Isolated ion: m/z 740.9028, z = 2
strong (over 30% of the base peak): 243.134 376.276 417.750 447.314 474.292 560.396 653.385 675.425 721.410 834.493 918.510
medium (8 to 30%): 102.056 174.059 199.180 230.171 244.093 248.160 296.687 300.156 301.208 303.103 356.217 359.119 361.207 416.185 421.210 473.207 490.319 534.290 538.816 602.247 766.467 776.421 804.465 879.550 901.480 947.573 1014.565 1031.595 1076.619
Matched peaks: y1 (376.276); y3 (653.385); cleaved tag (230.171); b2 (303.103); y2 (490.319); y4 (766.467); b4 (473.207); b3 (416.185); b5 (602.247); ELL internal (356.217); b1 (174.059); immonium E (102.056); ELG internal (300.156); y5 (879.550)
Sequences that fit:
1. [+42.0106]-MELGELLYNK[+229.1629], probability 99%
Modified residues: acetylation on the N-terminus and a TMT 6/10/11-plex tag on K10
Error: +4.3 ppm
Share of listed intensity explained: 29%
Cleavages seen: 9 of 9
Protein match: Dynactin subunit 5 (Dctn5, A0A8I6A5Z1)
Position in protein: 1-10
Neutral mass: 1479.791 Da

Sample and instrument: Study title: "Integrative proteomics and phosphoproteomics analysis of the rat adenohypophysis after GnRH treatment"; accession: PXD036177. Species of origin: Rattus norvegicus. Sample conditions: material: adenohypophysis; multiplexed conditions: negative control and GnRH (gonadorelin) treated. Protein digestion was performed with trypsin. Mass spectrometer Q Exactive HF, fragmentation HCD.